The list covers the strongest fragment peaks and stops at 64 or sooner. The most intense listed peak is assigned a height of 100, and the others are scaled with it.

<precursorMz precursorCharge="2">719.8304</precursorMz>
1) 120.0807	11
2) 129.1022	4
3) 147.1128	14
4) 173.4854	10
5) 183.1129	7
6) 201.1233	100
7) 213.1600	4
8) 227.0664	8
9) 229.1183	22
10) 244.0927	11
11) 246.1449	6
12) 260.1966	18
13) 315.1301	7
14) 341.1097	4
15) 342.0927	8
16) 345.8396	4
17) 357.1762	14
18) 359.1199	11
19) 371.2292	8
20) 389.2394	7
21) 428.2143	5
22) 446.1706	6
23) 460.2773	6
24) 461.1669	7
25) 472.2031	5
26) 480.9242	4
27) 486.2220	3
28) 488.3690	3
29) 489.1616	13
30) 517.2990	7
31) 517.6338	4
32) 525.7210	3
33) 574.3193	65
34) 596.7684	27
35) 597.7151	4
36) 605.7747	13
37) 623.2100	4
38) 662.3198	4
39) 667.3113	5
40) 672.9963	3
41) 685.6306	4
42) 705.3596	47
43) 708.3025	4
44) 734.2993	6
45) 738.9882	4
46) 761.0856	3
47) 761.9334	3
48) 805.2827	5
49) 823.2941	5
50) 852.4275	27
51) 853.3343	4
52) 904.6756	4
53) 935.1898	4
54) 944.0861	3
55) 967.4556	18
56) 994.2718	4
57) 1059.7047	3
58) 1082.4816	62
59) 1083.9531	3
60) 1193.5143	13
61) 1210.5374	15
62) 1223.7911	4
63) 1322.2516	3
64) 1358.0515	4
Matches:
1. DLQDDFMGGAEIK, very strong, 99%
Formula: C61H95N15O23S
Precursor mass error: +1.1 ppm
Bonds covered: 12 of 12
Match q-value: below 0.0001
Source protein: Elongation factor Tu, chloroplastic (CHLRE_12g516200v5, A8JHX9)
Protein's organism: Chlamydomonas reinhardtii
Order taken from the database: none
Ion assignments:
147.1128: y1
260.1966: y2
389.2394: y3
460.2773: y4
517.2990: y5
574.3193: y6
705.3596: y7
852.4275: y8
967.4556: y9
1082.4816: y10
1210.5374: y11
605.7747: y11^2+
662.3198: y12^2+
229.1183: b2
357.1762: b3
472.2031: b4
734.2993: b6
129.1022: y1-H2O
371.2292: y3-H2O
1193.5143: y11-NH3
596.7684: y11-H2O^2+
201.1233: a2
244.0927: internal QD
315.1301: internal GGAE
359.1199: internal QDD
120.0807: Imm-F

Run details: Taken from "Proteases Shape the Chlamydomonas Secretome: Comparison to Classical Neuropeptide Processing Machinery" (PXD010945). Source organism: Chlamydomonas reinhardtii. Recorded for this sample: material: soluble secretome of mating gametes; extract: SDS-PAGE gel slice, tryptic digest. The sample was digested using trypsin. For these measurements the instrument was Orbitrap Fusion.